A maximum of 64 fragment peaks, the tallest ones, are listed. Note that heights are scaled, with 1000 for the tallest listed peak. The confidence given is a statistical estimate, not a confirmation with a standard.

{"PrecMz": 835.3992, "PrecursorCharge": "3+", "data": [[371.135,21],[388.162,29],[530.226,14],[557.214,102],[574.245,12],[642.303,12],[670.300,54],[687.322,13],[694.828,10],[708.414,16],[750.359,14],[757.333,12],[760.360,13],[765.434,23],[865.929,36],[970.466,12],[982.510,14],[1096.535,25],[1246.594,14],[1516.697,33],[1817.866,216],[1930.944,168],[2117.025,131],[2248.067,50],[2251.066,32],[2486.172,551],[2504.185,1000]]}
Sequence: QQMWISK[hydroxyisobutyryl]QEYDESGPSIVHR (probable)
PTMs: hydroxyisobutyrylation on K7
Formula: C109H166N30O36S
Theoretical neutral mass: 2503.1802 Da
Precursor error: -1.8 ppm
Precursor neutral mass: 2503.176 Da
Termini: one end was not made by the enzyme
Stretches of unproven order: E9-Y10, D11-S13, P15-R20
Peak assignments:
m/z 708.414: y6
m/z 765.434: y7
m/z 1096.535: y10
m/z 694.828: y12++
m/z 1516.697: y13
m/z 865.929: y14++
m/z 1817.866: y15
m/z 1930.944: y16
m/z 2117.025: y17
m/z 2248.067: y18
m/z 388.162: b3
m/z 574.245: b4
m/z 687.322: b5
m/z 371.135: b3-NH3
m/z 557.214: b4-NH3
m/z 670.300: b5-NH3
m/z 757.333: b6-NH3
m/z 2504.185: precursor

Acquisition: Organism of origin: Mus musculus. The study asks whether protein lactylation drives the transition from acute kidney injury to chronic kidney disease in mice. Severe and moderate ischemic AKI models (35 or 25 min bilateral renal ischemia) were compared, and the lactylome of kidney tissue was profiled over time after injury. Recorded for this sample: material: kidney. The sample was digested using trypsin. Spectrometer: timsTOF Pro. Processing: isotope clusters collapsed and converted to charge 1; other peaks left as measured.